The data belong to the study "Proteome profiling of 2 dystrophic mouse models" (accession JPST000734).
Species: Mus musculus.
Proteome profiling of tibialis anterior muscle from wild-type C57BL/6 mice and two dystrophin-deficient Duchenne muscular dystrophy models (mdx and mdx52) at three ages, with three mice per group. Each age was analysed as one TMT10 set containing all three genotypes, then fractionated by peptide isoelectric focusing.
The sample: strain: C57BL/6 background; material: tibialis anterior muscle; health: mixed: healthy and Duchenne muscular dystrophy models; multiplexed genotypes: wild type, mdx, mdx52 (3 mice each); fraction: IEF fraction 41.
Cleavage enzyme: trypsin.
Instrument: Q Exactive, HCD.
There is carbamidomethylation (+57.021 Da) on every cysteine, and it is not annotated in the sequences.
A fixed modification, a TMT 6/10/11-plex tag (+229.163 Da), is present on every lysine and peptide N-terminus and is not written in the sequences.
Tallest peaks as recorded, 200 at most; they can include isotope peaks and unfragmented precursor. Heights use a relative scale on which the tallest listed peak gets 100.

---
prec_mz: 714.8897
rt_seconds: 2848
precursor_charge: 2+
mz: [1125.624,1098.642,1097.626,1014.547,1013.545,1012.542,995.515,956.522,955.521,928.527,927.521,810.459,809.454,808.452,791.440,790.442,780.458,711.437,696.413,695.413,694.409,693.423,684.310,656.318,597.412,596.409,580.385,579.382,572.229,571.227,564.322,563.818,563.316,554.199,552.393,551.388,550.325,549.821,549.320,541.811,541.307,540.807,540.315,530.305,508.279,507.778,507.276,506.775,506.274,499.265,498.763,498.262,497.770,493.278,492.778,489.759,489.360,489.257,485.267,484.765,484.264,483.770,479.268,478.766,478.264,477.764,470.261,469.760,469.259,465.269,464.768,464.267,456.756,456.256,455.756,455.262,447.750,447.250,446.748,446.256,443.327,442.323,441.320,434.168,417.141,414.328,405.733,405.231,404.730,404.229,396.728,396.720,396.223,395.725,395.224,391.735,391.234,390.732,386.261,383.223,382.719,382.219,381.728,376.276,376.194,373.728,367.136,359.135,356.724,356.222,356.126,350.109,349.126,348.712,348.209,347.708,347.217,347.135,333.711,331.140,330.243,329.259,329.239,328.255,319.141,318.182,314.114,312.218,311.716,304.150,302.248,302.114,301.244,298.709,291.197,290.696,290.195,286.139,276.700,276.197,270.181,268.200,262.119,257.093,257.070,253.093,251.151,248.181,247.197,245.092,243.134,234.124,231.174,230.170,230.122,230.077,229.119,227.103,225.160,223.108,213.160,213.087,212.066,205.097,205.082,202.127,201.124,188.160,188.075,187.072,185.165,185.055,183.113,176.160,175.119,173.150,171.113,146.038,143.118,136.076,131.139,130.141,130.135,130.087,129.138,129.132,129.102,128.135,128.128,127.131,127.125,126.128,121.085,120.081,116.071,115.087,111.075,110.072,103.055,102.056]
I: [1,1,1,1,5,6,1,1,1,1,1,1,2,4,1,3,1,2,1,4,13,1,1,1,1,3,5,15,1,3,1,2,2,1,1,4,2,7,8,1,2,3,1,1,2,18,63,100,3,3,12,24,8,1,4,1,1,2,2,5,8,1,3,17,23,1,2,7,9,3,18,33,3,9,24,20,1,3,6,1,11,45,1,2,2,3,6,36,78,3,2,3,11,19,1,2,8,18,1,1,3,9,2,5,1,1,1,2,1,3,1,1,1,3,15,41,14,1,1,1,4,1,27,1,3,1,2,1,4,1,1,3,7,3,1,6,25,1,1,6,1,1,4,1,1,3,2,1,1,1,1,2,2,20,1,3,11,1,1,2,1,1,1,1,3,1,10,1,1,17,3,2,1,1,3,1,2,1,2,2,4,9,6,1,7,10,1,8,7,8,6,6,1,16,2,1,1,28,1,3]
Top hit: VIHDNFGIVEG, 0.99
Mods: only the fixed ones; Calculated mass: 1427.7612 Da; Explained intensity: 67%; Measured neutral mass: 1427.765 Da; Order not fixed by the main ion series: E10-G11
Identified fragments: 102.056 [imm E], 110.072 [imm H], 111.075 [imm H M+1], 120.081 [imm F], 121.085 [imm F M+1], 126.128 [reporter ion], 127.125 [reporter ion], 127.131 [reporter ion], 128.128 [reporter ion], 128.135 [reporter ion], 129.132 [reporter ion], 129.138 [reporter ion], 130.135 [reporter ion], 130.141 [reporter ion], 131.139 [reporter ion], 143.118 [internal-GI-CO], 171.113 [internal-GI], 185.165 [internal-IV-CO], 187.072 [y2-H2O], 188.075 [y2-H2O M+1], 201.124 [internal-VE-CO], 202.127 [internal-VE-CO M+1], 205.082 [y2], 205.097 [internal-FG], 213.160 [internal-IV], 229.119 [internal-VE], 230.077 [internal-DN], 230.122 [internal-VE M+1], 230.170 [whole tag], 231.174 [whole tag M+1], 234.124 [internal-NF-CO], 251.151 [internal-IH], 253.093 [internal-HD], 262.119 [internal-NF], 270.181 [internal-GIV], 286.139 [y3-H2O], 301.244 [a1], 302.248 [a1 M+1], 304.150 [y3], 318.182 [internal-FGI], 319.141 [internal-NFG], 329.239 [b1], 330.243 [b1 M+1], 367.136 [internal-HDN], 395.725 [b5-H2O++], 396.223 [b5-H2O++ M+1], 396.728 [b5-H2O++ M+2], 404.730 [b5++], 405.231 [b5++ M+1], 405.733 [b5++ M+2], 414.328 [a2], 434.168 [internal-DNFG], 442.323 [b2], 443.327 [b2 M+1], 469.259 [b6-H2O++], 469.760 [b6-H2O++ M+1], 470.261 [b6-H2O++ M+2], 478.264 [b6++], 478.766 [b6++ M+1], 479.268 [b6++ M+2], 497.770 [b7-H2O++], 498.262 [b7-NH3++], 498.763 [b7-NH3++ M+1], 499.265 [b7-NH3++ M+2], 506.775 [b7++], 507.276 [b7++ M+1], 507.778 [b7++ M+2], 508.279 [b7++ M+3], 551.388 [a3], 552.393 [a3 M+1], 563.316 [b8++], 563.818 [b8++ M+1], 564.322 [b8++ M+2], 579.382 [b3], 580.385 [b3 M+1], 694.409 [b4], 695.413 [b4 M+1], 696.413 [b4 M+2], 780.458 [a5], 790.442 [b5-H2O], 791.440 [b5-H2O M+1], 808.452 [b5], 809.454 [b5 M+1], 810.459 [b5 M+2], 927.521 [a6], 928.527 [a6 M+1], 955.521 [b6], 956.522 [b6 M+1], 995.515 [b7-NH3], 1012.542 [b7], 1013.545 [b7 M+1], 1014.547 [b7 M+2], 1097.626 [a8], 1125.624 [b8]